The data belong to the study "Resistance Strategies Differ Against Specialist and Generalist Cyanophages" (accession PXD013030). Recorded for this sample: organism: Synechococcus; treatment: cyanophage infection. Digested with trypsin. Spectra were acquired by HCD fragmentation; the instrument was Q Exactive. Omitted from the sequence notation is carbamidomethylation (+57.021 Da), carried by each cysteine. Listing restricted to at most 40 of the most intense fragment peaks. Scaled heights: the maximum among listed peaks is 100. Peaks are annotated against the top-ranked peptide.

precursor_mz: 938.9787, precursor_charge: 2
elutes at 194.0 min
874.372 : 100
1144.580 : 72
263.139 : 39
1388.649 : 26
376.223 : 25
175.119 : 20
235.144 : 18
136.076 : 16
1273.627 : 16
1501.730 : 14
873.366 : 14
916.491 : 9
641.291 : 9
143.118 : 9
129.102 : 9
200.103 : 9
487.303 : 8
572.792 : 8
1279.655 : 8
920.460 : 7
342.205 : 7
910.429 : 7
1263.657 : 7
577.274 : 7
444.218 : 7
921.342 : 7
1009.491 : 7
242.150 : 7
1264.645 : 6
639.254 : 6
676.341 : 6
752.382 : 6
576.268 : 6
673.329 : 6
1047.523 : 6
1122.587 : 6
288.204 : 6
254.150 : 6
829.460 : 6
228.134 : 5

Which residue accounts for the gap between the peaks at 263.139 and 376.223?
That is a gap of 113.084, so it matches leucine or isoleucine (L/I) (residue mass 113.084).

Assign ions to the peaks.
136.08,immonium Y
175.12,y1+
200.10,int AQ
228.13,int NL
235.14,a2+
242.15,int QL
263.14,b2+
288.20,y2+
342.21,int LLD
376.22,b3+
487.30,y4+
572.79,y10++
829.46,y7+
916.49,y8+
1047.52,y9+
1144.58,y10+
1273.63,y11+
1388.65,y12+
1501.73,y13+

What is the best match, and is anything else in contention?
#1 VYLLDEPMSNLDAQLR | high